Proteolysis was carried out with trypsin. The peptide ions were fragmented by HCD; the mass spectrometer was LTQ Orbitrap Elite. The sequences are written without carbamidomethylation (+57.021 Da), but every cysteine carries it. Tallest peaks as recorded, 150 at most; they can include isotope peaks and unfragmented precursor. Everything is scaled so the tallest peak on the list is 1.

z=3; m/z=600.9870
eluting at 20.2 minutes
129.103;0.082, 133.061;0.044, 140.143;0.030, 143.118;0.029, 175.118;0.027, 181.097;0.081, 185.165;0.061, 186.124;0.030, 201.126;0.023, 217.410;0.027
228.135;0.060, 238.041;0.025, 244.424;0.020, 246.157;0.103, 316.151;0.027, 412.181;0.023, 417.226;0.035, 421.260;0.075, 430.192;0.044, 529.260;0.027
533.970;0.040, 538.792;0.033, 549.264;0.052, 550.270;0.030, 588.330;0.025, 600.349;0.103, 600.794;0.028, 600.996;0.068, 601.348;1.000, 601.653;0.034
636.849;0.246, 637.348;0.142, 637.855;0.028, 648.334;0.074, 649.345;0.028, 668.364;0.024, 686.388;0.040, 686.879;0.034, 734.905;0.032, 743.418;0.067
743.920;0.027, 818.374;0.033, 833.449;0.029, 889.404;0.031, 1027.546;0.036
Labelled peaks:
175.118: y1
181.097: y3 2+
186.124: int. GK
201.126: int. VT
228.135: int. LN
246.157: y2
316.151: b3
412.181: b4-H2O
417.226: y8 2+
430.192: b4
529.260: b5
538.792: y10 2+
549.264: y5
550.270: y5 isotope
588.330: y11 2+
636.849: y12 2+
637.348: y12 2+ isotope
637.855: y12 2+ 2nd isotope
648.334: y6
668.364: b13-H2O 2+
686.388: y13 2+
734.905: y14-NH3 2+
743.418: y14 2+
743.920: y14 2+ isotope
833.449: y8
Possible peptides:
  SDLNVPVKDGKVTSDAR (prob. 99%)
Elemental formula: C75H129N23O28
Calculated monoisotopic mass: 1799.9377 Da
Precursor mass error: +0.8 ppm
Matched intensity: 42%
Cleavages seen: 11 of 16
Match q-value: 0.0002
Observed mass: 1799.939 Da
Residues whose order the peaks leave open: S1-L3, K8-D9, G10-K11, T13-S14